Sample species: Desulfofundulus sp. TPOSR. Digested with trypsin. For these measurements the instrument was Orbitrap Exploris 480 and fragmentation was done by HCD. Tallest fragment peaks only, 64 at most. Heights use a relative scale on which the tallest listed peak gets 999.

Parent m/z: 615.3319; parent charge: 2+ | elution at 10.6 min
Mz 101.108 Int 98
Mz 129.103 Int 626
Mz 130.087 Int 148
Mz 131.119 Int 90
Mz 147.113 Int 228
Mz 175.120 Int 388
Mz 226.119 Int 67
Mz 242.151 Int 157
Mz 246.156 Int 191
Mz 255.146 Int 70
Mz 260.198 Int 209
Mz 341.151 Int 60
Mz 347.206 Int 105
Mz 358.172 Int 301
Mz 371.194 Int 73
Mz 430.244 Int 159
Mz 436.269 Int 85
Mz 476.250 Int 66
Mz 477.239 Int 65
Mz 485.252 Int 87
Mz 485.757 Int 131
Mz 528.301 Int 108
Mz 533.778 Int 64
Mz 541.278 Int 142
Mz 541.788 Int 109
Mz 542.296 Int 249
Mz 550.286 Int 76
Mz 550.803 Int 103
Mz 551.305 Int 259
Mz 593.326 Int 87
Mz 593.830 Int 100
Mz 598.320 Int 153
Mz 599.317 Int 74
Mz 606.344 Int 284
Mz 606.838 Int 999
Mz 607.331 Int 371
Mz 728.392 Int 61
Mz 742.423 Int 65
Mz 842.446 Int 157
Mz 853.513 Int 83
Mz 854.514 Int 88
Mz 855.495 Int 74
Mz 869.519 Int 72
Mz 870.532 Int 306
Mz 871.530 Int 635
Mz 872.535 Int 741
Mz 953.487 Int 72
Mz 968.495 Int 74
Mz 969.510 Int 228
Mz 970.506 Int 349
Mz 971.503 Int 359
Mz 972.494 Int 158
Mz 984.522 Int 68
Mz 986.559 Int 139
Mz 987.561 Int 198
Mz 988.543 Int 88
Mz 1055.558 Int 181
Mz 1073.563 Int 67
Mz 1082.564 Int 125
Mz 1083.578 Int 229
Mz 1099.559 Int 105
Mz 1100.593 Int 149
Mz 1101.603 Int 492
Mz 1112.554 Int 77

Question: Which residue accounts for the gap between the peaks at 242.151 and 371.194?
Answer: Measured gap 129.043 versus residue mass 129.043: a match to glutamate (E).

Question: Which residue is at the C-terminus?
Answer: Arginine, R.

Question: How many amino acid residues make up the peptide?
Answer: Length: 10 residues.

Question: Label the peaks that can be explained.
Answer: 175.120 [y1+]; 242.151 [b2+]; 246.156 [y2+]; 347.206 [y3+]; 371.194 [b3+]; 430.244 [y7++]; 476.250 [y4+]; 485.757 [y8-H2O++]; 550.286 [y9-NH3++]; 598.320 [b5+]; 842.446 [y7-NH3+]; 970.506 [y8-H2O+]; 971.503 [y8-NH3+]; 984.522 [b8+]; 1055.558 [b9+]; 1099.559 [y9-NH3+]

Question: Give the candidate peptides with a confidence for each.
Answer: IQENLRETAR
ID confidence: 0.90

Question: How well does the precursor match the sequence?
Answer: The mass error is -2.6 ppm, as the calculated m/z is 615.3335.

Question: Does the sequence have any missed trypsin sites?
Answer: 1, located after R6.